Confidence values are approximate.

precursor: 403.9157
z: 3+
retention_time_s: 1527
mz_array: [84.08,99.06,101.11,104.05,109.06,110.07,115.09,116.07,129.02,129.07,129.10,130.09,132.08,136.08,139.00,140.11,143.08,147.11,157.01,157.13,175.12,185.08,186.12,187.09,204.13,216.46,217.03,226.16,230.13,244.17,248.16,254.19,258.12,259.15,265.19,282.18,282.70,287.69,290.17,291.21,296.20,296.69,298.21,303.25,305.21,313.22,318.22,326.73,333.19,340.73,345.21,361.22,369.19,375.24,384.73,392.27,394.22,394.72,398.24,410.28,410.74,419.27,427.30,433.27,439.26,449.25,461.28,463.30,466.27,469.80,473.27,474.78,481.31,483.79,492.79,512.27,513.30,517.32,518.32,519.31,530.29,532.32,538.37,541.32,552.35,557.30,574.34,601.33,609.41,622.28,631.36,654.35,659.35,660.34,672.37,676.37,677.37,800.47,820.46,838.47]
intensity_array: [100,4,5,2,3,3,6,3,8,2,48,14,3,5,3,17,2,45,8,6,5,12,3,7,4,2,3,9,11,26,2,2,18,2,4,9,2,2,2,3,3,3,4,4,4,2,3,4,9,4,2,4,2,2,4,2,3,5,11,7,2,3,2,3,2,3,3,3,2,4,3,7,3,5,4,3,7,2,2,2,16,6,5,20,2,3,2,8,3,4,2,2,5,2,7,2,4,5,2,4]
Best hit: KPK[Propionyl]KAAGGATPK
Estimated confidence: 65%
Other contenders: K[Propionyl]PKKAAGGATPK (20%); something else (15%)
Assigned peaks (best match):
K-NH3 immonium 84.08
a1 101.11
y1-H2O 129.10
y1-NH3 130.09
y1 147.11
b2 226.16
y2 244.17
b5-H2O 2+ 296.20
b5-NH3 2+ 296.69
b5 2+ 305.21
b6 2+ 340.73
y3 345.21
y11 3+ 361.22
b3-H2O 392.27
prec-NH3 3+ 398.24
b3 410.28
b9 2+ 433.27
y5 473.27
b10-H2O 2+ 474.78
internal-PK[Propionyl]KA 481.31
b10 2+ 483.79
y10 2+ 492.79
y6 530.29
b11 2+ 532.32
b4 538.37
y11 2+ 541.32
internal-PK[Propionyl]KAA 552.35
y7 601.33
b5 609.41
y8-H2O 654.35
y8 672.37
y9 800.47

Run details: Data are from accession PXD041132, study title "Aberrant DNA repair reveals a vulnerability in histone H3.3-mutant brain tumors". The sample derives from Homo sapiens. Recorded for this sample: strain: U2OS; material: cells (histone gel bands from total extract). For digestion, trypsin was used. Fragment spectra were generated by HCD and measured on Q Exactive HF.